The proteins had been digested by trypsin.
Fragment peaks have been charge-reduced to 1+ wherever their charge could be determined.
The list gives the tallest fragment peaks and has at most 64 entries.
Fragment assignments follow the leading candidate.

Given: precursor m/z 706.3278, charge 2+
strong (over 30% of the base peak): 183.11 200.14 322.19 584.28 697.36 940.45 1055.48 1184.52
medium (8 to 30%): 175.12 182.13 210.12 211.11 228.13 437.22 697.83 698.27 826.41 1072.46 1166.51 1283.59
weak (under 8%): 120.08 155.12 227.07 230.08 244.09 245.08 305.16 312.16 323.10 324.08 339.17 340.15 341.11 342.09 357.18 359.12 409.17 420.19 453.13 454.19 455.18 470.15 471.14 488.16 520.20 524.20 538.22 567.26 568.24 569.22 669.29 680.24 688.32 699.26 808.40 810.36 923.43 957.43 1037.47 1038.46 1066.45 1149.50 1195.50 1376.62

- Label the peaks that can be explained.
  y9+ = 1184.52 | y2+ = 322.19 | y8+ = 1055.48 | y7+ = 940.45 | a2+ = 200.14 | y4+ = 584.28 | y6+ = 826.41 | y9-H2O+ = 1166.51 | b9-H2O+ = 1072.46 | y3+ = 437.22 | b6-NH3+ = 698.27 | y10+ = 1283.59 | b2-H2O+ = 210.12 | b2-NH3+ = 211.11 | b2+ = 228.13 | y1+ = 175.12 | y8-NH3+ = 1038.46 | b4-H2O+ = 454.19 | y6-H2O+ = 808.40 | b3-H2O+ = 339.17 | b3-NH3+ = 340.15 | int. EDN = 359.12 | int. EDN-H2O = 341.11 | y2-NH3+ = 305.16 | y7-NH3+ = 923.43 | b7-H2O+ = 810.36 | b5-NH3+ = 569.22 | int. ED = 245.08 | b4-NH3+ = 455.18 | int. ED-H2O = 227.07 | int. NE = 244.09 | b3+ = 357.18 | b5-H2O+ = 568.24 | int. EDNE = 488.16 | int. DN = 230.08 | b8-H2O+ = 957.43 | imm. F = 120.08 | y3-NH3+ = 420.19 | y8-H2O+ = 1037.47 | y4-NH3+ = 567.26

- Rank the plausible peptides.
  QVEDNELFDFR
Est. probability: 99%
Other contenders: nothing close

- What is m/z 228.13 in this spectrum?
  The ion at m/z 228.13 is b2+, corresponding to the first 2 residues (QV), charge 1+.

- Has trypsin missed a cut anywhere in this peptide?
  Missed cleavages: none.

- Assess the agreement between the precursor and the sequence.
  Theory gives m/z 706.3281; the error is then -0.4 ppm.

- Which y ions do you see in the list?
  y1, y2, y3, y4, y6, y7, y8, y9 and y10.